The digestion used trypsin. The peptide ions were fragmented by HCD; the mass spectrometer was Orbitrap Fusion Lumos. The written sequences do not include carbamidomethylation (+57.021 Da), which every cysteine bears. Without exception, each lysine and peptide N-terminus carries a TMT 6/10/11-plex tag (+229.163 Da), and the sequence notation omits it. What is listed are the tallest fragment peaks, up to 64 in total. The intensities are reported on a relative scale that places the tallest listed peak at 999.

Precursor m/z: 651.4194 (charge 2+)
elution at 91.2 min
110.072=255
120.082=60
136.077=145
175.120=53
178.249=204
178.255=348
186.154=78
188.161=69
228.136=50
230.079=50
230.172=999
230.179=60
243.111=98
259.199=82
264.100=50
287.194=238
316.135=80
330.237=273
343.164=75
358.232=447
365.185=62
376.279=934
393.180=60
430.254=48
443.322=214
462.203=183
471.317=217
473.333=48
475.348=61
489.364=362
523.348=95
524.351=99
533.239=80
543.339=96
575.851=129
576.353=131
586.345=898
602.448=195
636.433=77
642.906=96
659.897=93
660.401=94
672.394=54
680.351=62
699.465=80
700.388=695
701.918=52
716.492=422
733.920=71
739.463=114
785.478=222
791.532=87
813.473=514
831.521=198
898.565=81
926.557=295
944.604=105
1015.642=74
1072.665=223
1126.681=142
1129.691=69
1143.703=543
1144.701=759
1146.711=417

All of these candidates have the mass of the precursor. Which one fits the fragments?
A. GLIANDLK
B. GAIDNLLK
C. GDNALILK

Candidate B.

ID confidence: very high
Peak assignments: 376.28 = y1 | 489.36 = y2 | 602.45 = y3 | 716.49 = y4 | 831.52 = y5 | 944.60 = y6 | 1015.64 = y7 | 287.19 = b1 | 358.23 = b2 | 471.32 = b3 | 586.35 = b4 | 700.39 = b5 | 813.47 = b6 | 926.56 = b7 | 699.47 = y4-NH3 | 259.20 = a1 | 330.24 = a2 | 443.32 = a3 | 672.39 = a5 | 785.48 = a6 | 898.57 = a7 | 642.91 = parent-NH3++ | 228.14 = internal-NL | 230.08 = internal-DN | 343.16 = internal-IDN | 230.17 = whole tag